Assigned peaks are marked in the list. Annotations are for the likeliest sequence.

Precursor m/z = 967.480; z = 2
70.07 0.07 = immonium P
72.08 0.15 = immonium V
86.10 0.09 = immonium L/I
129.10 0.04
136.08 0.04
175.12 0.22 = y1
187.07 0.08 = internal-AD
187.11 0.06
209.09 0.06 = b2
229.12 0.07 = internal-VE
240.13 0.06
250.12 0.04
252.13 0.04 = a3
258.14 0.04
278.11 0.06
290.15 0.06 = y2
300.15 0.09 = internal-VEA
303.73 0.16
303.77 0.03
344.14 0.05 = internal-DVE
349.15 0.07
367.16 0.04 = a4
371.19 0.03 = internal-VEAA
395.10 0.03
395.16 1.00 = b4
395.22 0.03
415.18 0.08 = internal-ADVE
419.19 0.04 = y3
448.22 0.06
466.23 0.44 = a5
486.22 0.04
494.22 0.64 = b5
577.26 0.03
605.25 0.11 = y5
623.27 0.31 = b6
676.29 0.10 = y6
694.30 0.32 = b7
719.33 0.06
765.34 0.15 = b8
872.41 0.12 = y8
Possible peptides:
1. (-17.03)-QPADVEAALALPVAGEEDR, 99%
Modifications: cyclisation to pyroglutamate on the N-terminus | Calculated mass: 1932.9429 Da | Explained intensity: 84% | Bond coverage: 12 of 18 | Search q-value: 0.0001 | Stretches of unproven order: Q1-P2, A3-D4, L9-L11, P12-V13, G15-E16

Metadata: Sampled organism(s): Fructobacillus tropaeoli. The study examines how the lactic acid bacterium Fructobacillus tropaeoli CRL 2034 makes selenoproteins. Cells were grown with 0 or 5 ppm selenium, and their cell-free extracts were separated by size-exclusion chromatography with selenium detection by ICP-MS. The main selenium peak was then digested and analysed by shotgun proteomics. Experimental condition: strain: CRL 2034; material: cell-free extract; medium: MRSf; time: 24 h growth; extract: size-exclusion chromatography selenium peak fraction, trypsin digest. Protease for the digest: trypsin. Instrument and fragmentation method: Q Exactive HF, HCD.